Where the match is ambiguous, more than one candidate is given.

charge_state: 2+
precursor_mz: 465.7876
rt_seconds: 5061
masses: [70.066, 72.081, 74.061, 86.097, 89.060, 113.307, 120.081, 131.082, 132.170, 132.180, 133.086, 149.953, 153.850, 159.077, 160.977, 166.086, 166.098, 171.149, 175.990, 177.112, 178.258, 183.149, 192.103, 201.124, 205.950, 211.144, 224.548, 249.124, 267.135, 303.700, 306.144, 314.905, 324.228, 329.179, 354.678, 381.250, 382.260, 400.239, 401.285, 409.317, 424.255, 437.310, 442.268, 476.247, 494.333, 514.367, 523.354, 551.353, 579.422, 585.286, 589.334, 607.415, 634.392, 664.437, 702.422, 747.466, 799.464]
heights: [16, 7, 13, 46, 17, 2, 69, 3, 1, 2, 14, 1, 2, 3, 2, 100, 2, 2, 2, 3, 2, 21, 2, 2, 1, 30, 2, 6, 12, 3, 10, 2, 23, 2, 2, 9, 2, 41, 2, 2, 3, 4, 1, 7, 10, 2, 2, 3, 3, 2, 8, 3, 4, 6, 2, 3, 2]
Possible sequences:
* IPIIGLGTF: 98%
Molecular formula: C46H75N9O11; Theoretical neutral mass: 929.5586 Da; Precursor neutral mass: 929.561 Da
Explained peaks:
mz,ion
166.09,y1
267.14,y2
211.14,b2
324.23,b3
437.31,b4
494.33,b5
607.42,b6
664.44,b7
249.12,y2-H2O
306.14,y3-H2O
476.25,y5-H2O
589.33,y6-H2O
702.42,y7-H2O
799.46,y8-H2O
747.47,b8-H2O
183.15,a2
409.32,a4
579.42,a6
131.08,int GT-CO
159.08,int GT
329.18,int GLGT
381.25,int PIIG
551.35,int PIIGLG
70.07,imm P
74.06,imm T
86.10,imm L/I
120.08,imm F

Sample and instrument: In terms of species, the sample is from Psylliodes chrysocephalus. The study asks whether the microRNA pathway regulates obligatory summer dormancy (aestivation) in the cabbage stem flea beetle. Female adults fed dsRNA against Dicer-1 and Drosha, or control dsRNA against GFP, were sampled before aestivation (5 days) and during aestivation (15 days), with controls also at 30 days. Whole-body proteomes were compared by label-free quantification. The sample: material: whole body, adult females (pool of 4). Cleaved with trypsin. Data were collected with HCD fragmentation on Q Exactive.